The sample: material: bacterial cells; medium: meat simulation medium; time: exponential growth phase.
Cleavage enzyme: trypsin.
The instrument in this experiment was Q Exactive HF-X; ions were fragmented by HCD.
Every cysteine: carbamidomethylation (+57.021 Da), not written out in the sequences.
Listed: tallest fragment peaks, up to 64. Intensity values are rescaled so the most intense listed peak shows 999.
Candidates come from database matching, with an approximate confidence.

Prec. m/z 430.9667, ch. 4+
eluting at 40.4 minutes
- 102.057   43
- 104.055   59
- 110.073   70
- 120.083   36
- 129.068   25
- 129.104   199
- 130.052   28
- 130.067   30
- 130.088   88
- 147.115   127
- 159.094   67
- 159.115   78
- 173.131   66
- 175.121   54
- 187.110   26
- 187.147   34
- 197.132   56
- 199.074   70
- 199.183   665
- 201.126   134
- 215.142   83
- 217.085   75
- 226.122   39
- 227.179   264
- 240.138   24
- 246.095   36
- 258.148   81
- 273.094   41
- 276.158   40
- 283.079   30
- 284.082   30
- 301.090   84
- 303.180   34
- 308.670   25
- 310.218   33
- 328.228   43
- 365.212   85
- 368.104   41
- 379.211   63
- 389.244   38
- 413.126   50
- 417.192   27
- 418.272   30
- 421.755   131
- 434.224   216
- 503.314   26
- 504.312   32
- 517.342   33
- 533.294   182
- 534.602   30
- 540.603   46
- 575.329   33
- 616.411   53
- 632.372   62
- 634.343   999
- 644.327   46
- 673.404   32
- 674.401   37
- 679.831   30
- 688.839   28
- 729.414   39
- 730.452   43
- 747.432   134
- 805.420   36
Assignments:
mz,ion
147.115,y1 +K
276.158,y2 +E
389.244,y3 +L
575.329,y4 +W
805.420,y6 +TE
688.839,y11 2+
540.603,y13 3+ +DK
217.085,b2 +TD
129.104,y1-H2O
130.088,y1-NH3
258.148,y2-H2O
679.831,y11-H2O 2+
199.074,b2-H2O
102.057,immonium E
110.073,immonium H
120.083,immonium F
159.094,immonium W
Candidate: TDKEGTFHTEWLEK
Estimated probability: 0.99
Theoretical neutral mass: 1719.8104 Da
Bonds covered: 8 of 13
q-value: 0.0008
Organism: Brochothrix thermosphacta
Neutral mass: 1719.838 Da
Order not shown by the fragments: E4-H8, T9-E10